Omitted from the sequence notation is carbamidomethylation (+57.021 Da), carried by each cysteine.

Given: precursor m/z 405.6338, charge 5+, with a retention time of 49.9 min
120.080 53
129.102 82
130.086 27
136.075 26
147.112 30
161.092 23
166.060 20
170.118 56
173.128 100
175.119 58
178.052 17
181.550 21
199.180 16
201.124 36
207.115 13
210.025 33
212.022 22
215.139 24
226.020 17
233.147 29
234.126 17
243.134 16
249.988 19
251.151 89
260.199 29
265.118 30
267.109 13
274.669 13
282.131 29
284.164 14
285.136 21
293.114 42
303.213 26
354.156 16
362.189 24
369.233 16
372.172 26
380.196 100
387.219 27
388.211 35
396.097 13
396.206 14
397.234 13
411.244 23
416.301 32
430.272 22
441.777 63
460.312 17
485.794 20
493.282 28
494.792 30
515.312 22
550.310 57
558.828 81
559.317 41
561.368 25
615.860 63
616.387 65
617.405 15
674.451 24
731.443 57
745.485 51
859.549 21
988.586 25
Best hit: LHELTSLLEEKDSLIKR (confident, 99%)
Modifications: none | Elemental formula: C89H154N24O29 | Precursor mass error: +0.6 ppm | Backbone bonds with an ion: 11 of 16 | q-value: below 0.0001 | Protein match: Protein POF1B (POF1B, Q8WVV4) | Protein positions: 503-519 | Species: Homo sapiens | Residues whose order the peaks leave open: L1-H2, T5-L7, D12-L14
Interpreted peaks: y1 (175.12), b2 (251.15), y2 (303.21), b3-H2O (362.19), b3 (380.20), y3 (416.30), y7^2 (430.27), y8-H2O^2 (485.79), b4 (493.28), y8^2 (494.79), y9-H2O^2 (550.31), y9^2 (559.32), y10^2 (615.86), y6 (731.44), y7 (859.55), y8 (988.59)

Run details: This sample is of Homo sapiens origin. Digestion was done with trypsin. The instrument in this experiment was Orbitrap Eclipse; ions were fragmented by HCD.